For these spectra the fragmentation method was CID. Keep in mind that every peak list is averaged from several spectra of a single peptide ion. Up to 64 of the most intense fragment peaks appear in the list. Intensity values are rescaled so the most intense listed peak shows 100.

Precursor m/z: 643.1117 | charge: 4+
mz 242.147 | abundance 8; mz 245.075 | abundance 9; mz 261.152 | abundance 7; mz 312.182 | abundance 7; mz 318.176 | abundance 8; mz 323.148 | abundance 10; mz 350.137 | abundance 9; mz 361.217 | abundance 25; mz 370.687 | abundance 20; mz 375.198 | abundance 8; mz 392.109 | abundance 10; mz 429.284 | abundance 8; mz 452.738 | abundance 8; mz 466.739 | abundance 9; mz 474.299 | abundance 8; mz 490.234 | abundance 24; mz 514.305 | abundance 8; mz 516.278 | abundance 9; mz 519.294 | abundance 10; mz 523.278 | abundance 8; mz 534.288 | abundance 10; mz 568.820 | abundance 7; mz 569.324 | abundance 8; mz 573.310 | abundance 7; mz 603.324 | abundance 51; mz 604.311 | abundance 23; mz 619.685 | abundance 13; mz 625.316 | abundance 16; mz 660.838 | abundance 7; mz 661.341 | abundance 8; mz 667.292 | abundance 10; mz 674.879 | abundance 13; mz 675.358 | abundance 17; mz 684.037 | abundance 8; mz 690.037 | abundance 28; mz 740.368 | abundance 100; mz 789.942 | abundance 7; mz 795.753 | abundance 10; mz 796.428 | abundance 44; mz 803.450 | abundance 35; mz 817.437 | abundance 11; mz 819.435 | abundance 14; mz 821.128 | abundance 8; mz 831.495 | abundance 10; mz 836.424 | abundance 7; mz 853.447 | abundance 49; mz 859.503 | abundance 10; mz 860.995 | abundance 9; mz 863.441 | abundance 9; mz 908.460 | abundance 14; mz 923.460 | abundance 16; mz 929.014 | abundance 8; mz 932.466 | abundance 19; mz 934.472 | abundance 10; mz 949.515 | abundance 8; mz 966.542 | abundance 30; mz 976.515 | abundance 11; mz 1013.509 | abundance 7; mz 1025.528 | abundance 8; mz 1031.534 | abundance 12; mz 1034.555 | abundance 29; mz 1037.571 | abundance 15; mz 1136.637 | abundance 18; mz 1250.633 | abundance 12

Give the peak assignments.
490.234 y4
603.324 y5 +L
740.368 y6 +H
370.687 y6 2+
853.447 y7 +I
966.542 y8 +L
1037.571 y9 +A
519.294 y9 2+
1136.637 y10 +V
568.820 y10 2+
803.450 y15 2+
1034.555 y19 2+
690.037 y19 3+
795.753 y22 3+ +GFL
819.435 y23 3+ +A
242.147 b3 +IAG
836.424 y7-NH3
949.515 y8-NH3
1025.528 y19-H2O 2+
261.152 internal-FL
318.176 internal-GFL
350.137 internal-PDH
569.324 y10 2+ iso1

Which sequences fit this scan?
IAGFLPDHIGLLADVALIHLNSNR 99%